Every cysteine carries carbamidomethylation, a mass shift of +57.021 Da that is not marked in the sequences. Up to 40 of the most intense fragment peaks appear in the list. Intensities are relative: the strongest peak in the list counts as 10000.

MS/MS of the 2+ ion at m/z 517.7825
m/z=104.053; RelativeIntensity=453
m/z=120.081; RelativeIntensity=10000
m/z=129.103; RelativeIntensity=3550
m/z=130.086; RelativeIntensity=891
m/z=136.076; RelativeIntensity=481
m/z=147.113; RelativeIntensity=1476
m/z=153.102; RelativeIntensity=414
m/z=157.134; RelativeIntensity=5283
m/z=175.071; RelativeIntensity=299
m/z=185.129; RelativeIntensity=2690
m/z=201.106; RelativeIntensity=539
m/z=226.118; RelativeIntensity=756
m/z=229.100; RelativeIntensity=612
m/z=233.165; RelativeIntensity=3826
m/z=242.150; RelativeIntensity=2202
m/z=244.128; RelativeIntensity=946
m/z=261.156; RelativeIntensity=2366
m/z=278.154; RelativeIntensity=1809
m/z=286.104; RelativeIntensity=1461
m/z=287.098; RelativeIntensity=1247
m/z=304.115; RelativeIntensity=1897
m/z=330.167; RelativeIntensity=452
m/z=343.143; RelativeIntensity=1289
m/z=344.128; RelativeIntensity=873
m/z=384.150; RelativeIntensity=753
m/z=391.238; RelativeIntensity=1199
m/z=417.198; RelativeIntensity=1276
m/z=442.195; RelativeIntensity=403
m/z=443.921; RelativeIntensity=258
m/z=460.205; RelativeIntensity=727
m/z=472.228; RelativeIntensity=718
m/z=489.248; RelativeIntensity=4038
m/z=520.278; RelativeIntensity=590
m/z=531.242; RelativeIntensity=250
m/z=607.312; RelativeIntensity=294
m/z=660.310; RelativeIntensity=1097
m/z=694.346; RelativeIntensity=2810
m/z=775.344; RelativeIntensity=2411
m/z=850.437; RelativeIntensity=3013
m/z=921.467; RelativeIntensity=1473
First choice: IAGVSSEIMK
Confidence: near certain, 99%
Modifications: none
Elemental formula: C44H79N11O15S
Bond coverage: 9 of 9
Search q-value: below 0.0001
Order taken from the database: none
Labelled peaks: imm. M at 104.053, y1-H2O at 129.103, y1-NH3 at 130.086, y1 at 147.113, a2 at 157.134, b2 at 185.129, internal-GVS-H2O at 226.118, b3 at 242.150, internal-GVS at 244.128, y2 at 278.154, internal-SSE-H2O at 286.104, internal-SSE at 304.115, internal-SEI at 330.167, y3 at 391.238, internal-SSEI at 417.198, y4 at 520.278, y5 at 607.312, y6 at 694.346, y8 at 850.437, y9 at 921.467

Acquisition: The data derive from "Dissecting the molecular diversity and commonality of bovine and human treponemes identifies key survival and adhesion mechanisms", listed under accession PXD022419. Sample conditions: material: cell pellet. For digestion, trypsin was used. Mass spectrometer: Q Exactive.